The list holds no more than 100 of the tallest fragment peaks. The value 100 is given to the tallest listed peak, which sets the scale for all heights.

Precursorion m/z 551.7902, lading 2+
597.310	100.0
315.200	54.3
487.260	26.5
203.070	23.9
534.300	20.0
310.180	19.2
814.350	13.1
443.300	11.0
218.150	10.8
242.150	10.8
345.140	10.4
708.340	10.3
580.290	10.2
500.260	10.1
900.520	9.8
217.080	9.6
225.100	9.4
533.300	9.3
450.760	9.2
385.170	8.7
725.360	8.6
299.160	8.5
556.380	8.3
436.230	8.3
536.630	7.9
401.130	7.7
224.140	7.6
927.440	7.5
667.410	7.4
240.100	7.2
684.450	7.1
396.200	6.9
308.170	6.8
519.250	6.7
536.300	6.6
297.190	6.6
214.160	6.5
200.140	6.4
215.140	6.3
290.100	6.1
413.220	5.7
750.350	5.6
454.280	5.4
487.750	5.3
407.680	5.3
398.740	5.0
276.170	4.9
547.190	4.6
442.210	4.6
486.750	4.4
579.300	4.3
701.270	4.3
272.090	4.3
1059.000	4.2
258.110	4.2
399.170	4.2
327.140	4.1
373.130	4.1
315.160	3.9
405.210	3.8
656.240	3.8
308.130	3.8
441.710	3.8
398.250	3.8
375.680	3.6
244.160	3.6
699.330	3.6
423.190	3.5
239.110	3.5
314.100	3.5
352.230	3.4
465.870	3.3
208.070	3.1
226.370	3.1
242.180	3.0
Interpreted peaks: 315.20 [y3], 203.07 [b2], 443.30 [y4], 218.15 [y2], 345.14 [SEQ internal], 900.52 [y8], 450.76 [y8++], 556.38 [y5], 401.13 [b4-H2O], 667.41 [y6-NH3], 684.45 [y6], 200.14 [y2-H2O], 290.10 [b3], 547.19 [b5], 272.09 [b3-H2O]
Interpretation: SDSEQLKPAK (confidence 99%)
Chemical formula: C46H79N13O18 | Calculated monoisotopic mass: 1101.5666 Da | Explained intensity: 27% | Backbone bonds with an ion: 7 of 9 | Source protein: Electron transfer flavoprotein-ubiquinone oxidoreductase, mitochondrial (Etfdh, Q6UPE1) | Peptide ends: one end was not made by the enzyme | Residues the ladder does not order: S1-D2, A9-K10

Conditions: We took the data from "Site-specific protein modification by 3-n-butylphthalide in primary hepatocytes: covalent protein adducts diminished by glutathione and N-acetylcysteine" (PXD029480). The sample was prepared from Rattus norvegicus. The protease used was trypsin. MS/MS acquired on Q Exactive HF-X.